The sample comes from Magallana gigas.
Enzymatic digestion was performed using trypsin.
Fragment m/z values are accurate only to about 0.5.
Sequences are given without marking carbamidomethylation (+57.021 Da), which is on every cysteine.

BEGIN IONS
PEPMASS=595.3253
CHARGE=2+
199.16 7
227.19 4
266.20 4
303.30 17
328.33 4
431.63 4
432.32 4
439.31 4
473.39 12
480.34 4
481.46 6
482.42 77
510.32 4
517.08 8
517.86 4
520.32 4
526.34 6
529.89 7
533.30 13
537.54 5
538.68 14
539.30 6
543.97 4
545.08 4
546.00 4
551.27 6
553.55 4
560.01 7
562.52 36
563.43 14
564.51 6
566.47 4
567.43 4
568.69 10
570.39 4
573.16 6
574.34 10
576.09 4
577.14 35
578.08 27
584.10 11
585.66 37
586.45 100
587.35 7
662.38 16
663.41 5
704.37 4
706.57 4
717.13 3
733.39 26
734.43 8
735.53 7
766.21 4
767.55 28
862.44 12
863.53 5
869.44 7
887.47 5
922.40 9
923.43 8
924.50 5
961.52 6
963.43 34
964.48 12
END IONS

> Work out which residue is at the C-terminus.
Arginine, symbol R.

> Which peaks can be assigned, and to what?
199.16: a2+
227.19: b2+
303.30: y2+
328.33: b3+
432.32: y3+
439.31: b4-H2O+
473.39: y8-H2O++
482.42: y8++
510.32: b5-H2O+
533.30: y4+
538.68: y9++
586.45: precursor-H2O++
662.38: y5+
663.41: y5+ iso1
733.39: y6+
734.43: y6+ iso1
862.44: y7+
863.53: y7+ iso1
869.44: b8-H2O+
887.47: b8+
963.43: y8+
964.48: y8+ iso1

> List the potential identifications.
LLTEAETEKR - 99%

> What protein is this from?
Catenin beta (CGI_10013025, K1QWZ8), residues 1050 to 1059; number of other genes with the same peptide: 2.

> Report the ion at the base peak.
m/z: 586.45 | Ion: precursor-H2O++ | Description: the whole peptide after loss of water